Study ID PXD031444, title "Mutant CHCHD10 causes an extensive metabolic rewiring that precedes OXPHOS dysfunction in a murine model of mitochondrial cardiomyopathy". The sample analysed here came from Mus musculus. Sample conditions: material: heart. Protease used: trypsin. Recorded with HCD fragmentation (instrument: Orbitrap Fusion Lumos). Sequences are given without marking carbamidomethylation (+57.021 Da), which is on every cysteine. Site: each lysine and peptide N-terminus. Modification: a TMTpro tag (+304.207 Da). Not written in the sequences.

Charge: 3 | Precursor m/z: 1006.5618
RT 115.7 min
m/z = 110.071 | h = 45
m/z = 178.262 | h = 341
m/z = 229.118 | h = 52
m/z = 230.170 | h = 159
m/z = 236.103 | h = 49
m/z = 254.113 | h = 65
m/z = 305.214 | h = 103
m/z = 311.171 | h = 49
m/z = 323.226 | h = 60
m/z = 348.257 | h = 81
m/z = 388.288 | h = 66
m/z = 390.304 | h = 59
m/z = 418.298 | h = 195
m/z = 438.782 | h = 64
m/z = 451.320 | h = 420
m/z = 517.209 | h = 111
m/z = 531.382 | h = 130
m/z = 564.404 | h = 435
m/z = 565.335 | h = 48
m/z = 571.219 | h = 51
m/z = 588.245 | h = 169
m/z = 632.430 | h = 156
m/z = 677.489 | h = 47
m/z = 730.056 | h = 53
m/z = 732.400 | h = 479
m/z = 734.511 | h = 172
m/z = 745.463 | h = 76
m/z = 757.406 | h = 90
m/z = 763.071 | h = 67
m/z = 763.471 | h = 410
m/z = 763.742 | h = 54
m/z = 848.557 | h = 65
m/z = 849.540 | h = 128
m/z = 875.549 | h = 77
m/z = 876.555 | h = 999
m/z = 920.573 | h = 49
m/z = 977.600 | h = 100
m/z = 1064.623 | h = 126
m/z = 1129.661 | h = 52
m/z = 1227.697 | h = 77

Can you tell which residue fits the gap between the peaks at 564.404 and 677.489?
A residue mass of 113.084, that of leucine or isoleucine (L/I), matches the observed gap of 113.085.

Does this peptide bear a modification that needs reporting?
Yes, the following: deamidation on N19.

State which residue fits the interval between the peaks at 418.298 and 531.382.
Gap 113.084: leucine or isoleucine (L/I), residue mass 113.084.

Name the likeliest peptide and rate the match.
1. IITMLPSSMNAVEVYSGAN[+0.9840]GILK: 98%

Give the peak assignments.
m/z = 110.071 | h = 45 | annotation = n/a
m/z = 178.262 | h = 341 | annotation = n/a
m/z = 229.118 | h = 52 | annotation = int VE
m/z = 230.170 | h = 159 | annotation = n/a
m/z = 236.103 | h = 49 | annotation = n/a
m/z = 254.113 | h = 65 | annotation = n/a
m/z = 305.214 | h = 103 | annotation = cleaved tag
m/z = 311.171 | h = 49 | annotation = n/a
m/z = 323.226 | h = 60 | annotation = n/a
m/z = 348.257 | h = 81 | annotation = n/a
m/z = 388.288 | h = 66 | annotation = n/a
m/z = 390.304 | h = 59 | annotation = a1
m/z = 418.298 | h = 195 | annotation = b1
m/z = 438.782 | h = 64 | annotation = n/a
m/z = 451.320 | h = 420 | annotation = y1
m/z = 517.209 | h = 111 | annotation = int PSSMN
m/z = 531.382 | h = 130 | annotation = b2
m/z = 564.404 | h = 435 | annotation = y2
m/z = 565.335 | h = 48 | annotation = n/a
m/z = 571.219 | h = 51 | annotation = n/a
m/z = 588.245 | h = 169 | annotation = int PSSMNA
m/z = 632.430 | h = 156 | annotation = b3
m/z = 677.489 | h = 47 | annotation = y3
m/z = 730.056 | h = 53 | annotation = n/a
m/z = 732.400 | h = 479 | annotation = n/a
m/z = 734.511 | h = 172 | annotation = y4
m/z = 745.463 | h = 76 | annotation = b4-H2O
m/z = 757.406 | h = 90 | annotation = n/a
m/z = 763.071 | h = 67 | annotation = n/a
m/z = 763.471 | h = 410 | annotation = b4
m/z = 763.742 | h = 54 | annotation = n/a
m/z = 848.557 | h = 65 | annotation = a5
m/z = 849.540 | h = 128 | annotation = y5
m/z = 875.549 | h = 77 | annotation = n/a
m/z = 876.555 | h = 999 | annotation = b5
m/z = 920.573 | h = 49 | annotation = y6
m/z = 977.600 | h = 100 | annotation = y7
m/z = 1064.623 | h = 126 | annotation = y8
m/z = 1129.661 | h = 52 | annotation = b8-H2O
m/z = 1227.697 | h = 77 | annotation = y9

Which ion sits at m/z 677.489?
You are looking at y3 at m/z 677.489, which corresponds to the last 3 residues (ILK), charge 1+.

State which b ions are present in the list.
b1, b2, b3, b4 and b5.

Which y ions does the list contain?
y1, y2, y3, y4, y5, y6, y7, y8 and y9.

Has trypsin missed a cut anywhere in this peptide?
Zero.